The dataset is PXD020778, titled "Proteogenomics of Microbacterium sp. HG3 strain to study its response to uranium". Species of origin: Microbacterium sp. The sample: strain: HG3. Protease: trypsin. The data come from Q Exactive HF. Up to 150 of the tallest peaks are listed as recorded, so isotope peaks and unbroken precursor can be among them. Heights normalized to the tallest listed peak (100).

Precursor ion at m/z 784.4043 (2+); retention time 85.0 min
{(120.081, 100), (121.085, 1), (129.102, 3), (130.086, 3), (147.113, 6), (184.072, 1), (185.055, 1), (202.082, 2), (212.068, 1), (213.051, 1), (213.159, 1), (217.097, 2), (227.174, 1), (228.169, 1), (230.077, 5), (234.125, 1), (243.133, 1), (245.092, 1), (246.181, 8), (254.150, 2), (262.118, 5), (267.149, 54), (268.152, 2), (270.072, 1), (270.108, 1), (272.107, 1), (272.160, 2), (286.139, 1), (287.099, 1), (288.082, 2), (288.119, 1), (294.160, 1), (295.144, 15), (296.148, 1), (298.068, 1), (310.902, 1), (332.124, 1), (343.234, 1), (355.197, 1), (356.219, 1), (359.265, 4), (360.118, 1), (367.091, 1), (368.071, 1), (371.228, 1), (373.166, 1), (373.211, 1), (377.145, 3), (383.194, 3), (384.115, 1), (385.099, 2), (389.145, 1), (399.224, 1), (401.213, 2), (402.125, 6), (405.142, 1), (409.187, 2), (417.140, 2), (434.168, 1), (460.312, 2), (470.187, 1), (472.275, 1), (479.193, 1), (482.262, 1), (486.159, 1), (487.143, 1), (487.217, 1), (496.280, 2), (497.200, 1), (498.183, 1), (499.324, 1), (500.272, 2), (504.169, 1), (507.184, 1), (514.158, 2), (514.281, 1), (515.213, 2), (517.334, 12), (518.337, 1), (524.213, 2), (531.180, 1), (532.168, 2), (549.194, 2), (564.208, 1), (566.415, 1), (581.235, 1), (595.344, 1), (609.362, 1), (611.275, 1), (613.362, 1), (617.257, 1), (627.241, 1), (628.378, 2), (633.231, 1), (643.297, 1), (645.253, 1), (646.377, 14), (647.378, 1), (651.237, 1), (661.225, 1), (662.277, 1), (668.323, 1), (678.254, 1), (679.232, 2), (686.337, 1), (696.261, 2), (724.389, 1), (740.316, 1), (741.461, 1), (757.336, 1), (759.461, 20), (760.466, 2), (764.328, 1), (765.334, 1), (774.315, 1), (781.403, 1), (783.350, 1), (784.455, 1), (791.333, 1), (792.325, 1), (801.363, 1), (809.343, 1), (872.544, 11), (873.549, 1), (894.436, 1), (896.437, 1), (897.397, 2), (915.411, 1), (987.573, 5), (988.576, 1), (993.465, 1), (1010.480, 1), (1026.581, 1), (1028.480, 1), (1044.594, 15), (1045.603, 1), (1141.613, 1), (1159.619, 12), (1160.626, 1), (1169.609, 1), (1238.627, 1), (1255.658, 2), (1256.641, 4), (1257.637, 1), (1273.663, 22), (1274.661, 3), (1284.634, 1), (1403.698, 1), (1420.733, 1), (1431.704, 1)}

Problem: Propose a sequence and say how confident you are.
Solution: FFNDGDIIEGTIVK
Assignment confidence: 0.99

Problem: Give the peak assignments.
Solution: Imm-F at 120.081; Imm-F isotope at 121.085; y1-H2O+ at 129.102; y1-NH3+ at 130.086; y1+ at 147.113; int. ND-CO at 202.082; int. IV at 213.159; int. II at 227.174; y2-H2O+ at 228.169; int. ND at 230.077; int. FN-CO at 234.125; int. IE at 243.133; y2+ at 246.181; int. GTI-H2O at 254.150; int. FN at 262.118; a2+ at 267.149; a2+ isotope at 268.152; int. EGT-H2O at 270.108; int. GTI at 272.160; int. GDI at 286.139; int. NDG at 287.099; int. DGD at 288.082; int. EGT at 288.119; b2+ at 295.144; b2+ isotope at 296.148; int. IIE at 356.219; y3+ at 359.265; y7-H2O++ at 371.228; int. FND at 377.145; int. GDII at 399.224; int. NDGD at 402.125; b3+ at 409.187; int. FNDG at 434.168; y4+ at 460.312; y5-H2O+ at 499.324; b4-NH3+ at 507.184; y5+ at 517.334; y5+ isotope at 518.337; b4+ at 524.213; b5-NH3+ at 564.208; b5+ at 581.235; y6+ at 646.377; y6+ isotope at 647.378; b6-H2O+ at 678.254; b6-NH3+ at 679.232; b6+ at 696.261; y7+ at 759.461; y7+ isotope at 760.466; b7-H2O+ at 791.333; b7-NH3+ at 792.325; b7+ at 809.343; y8+ at 872.544; y8+ isotope at 873.549; y9+ at 987.573; y9+ isotope at 988.576; y10-H2O+ at 1026.581; y10+ at 1044.594; y10+ isotope at 1045.603; y11-H2O+ at 1141.613; y11+ at 1159.619; y11+ isotope at 1160.626; y12-H2O+ at 1255.658; y12-NH3+ at 1256.641; y12-NH3+ isotope at 1257.637; y12+ at 1273.663; y12+ isotope at 1274.661; y13+ at 1420.733

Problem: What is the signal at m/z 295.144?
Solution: The m/z 295.144 peak is b2+, meaning the first 2 residues (FF), charge 1+.

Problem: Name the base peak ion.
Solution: The ion Imm-F accounts for m/z 120.081: the immonium ion of phenylalanine.

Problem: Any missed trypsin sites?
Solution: No missed cleavages.